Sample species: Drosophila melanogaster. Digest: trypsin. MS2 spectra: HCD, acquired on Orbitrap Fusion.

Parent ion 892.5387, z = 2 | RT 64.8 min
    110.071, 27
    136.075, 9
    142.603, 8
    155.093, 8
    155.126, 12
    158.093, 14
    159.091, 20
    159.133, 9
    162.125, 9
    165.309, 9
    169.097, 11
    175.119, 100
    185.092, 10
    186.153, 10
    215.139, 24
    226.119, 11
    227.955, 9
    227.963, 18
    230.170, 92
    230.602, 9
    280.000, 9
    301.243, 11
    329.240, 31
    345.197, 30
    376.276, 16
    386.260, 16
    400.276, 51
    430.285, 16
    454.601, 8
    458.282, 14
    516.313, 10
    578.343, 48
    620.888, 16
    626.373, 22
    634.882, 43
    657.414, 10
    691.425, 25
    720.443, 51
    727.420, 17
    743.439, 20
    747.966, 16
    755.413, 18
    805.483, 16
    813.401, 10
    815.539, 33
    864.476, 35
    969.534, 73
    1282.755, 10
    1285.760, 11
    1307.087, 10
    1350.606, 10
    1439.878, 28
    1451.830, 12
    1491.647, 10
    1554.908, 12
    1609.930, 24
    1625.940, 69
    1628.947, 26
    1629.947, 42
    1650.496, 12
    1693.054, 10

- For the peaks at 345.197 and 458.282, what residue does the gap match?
  A gap of 113.085 fits leucine or isoleucine (L/I), residue mass 113.084.

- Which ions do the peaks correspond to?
  175.119 is y1 +R; 516.313 is y4 +LID; 743.439 is y6 +NI; 969.534 is y8 +PE; 1439.878 is y10 +IK(tmt); 720.443 is y10(2+); 345.197 is b1 +(tmt)-D; 458.282 is b2 +I; 815.539 is b3 +K(tmt); 578.343 is b6(2+) +PEN; 634.882 is b7(2+) +I; 691.425 is b8(2+) +L; 747.966 is b9(2+) +I; 805.483 is b10(2+) +D; 158.093 is y1-NH3; 626.373 is b7-NH3(2+); 430.285 is a2; 230.170 is whole tag

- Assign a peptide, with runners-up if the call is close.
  {"(tmt)-DIK(tmt)PENILIDR": "very strong"}

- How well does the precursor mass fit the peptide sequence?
  Error +1.1 ppm vs. calculated m/z 892.5377.

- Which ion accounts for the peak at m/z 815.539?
  You are looking at b3 at m/z 815.539, which corresponds to the first 3 residues (DIK), charge 1+.

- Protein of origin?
  non-specific serine/threonine protein kinase (sti, M9PI41), residues 232 to 242.

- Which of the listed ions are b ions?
  b1, b2, b3, b6, b7, b8, b9 and b10.